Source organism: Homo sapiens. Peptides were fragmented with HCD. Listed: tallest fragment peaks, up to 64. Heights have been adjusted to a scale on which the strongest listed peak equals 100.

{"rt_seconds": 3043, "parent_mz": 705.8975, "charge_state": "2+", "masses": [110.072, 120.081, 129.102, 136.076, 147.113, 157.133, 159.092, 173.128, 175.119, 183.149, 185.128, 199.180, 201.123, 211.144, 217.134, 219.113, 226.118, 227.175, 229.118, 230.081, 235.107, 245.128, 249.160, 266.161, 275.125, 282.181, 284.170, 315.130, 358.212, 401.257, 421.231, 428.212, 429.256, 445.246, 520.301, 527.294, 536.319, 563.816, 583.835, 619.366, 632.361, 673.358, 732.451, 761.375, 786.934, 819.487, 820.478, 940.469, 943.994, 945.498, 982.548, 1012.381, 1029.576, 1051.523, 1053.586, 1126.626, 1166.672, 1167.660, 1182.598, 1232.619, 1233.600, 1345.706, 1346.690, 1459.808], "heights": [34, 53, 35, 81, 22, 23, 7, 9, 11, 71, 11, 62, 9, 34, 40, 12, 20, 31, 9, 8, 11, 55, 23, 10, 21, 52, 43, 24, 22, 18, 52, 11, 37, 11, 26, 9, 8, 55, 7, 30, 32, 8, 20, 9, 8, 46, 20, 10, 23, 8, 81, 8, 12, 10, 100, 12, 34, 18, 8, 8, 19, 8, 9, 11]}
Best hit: FPIAYSIVVHHK
Chance of being right: 99%
Formula: C69H103N17O15
Theoretical neutral mass: 1409.7820 Da
Precursor mass error: -1.1 ppm
Matched intensity: 70%
Bond coverage: 11 of 11
From protein: Beta-1,3-galactosyl-O-glycosyl-glycoprotein beta-1,6-N-acetylglucosaminyltransferase (GCNT1, Q02742)
Species: Homo sapiens
Measured neutral mass: 1409.780 Da
Residues whose order the peaks leave open: none
Peak assignments:
110.072: immonium H
120.081: immonium F
129.102: y1-H2O
136.076: immonium Y
147.113: y1
157.133: internal IA-CO
173.128: internal SI-CO
183.149: internal PI-CO
185.128: internal IA
201.123: internal SI
211.144: internal PI
217.134: a2
235.107: internal AY
245.128: b2
266.161: y2-H2O
275.125: internal HH
282.181: internal PIA
284.170: y2
358.212: b3
401.257: a4
421.231: y3
429.256: b4
445.246: internal PIAY
520.301: y4
527.294: y9²⁺
583.835: y10²⁺
619.366: y5
632.361: y11²⁺
732.451: y6
819.487: y7
982.548: y8
1053.586: y9
1166.672: y10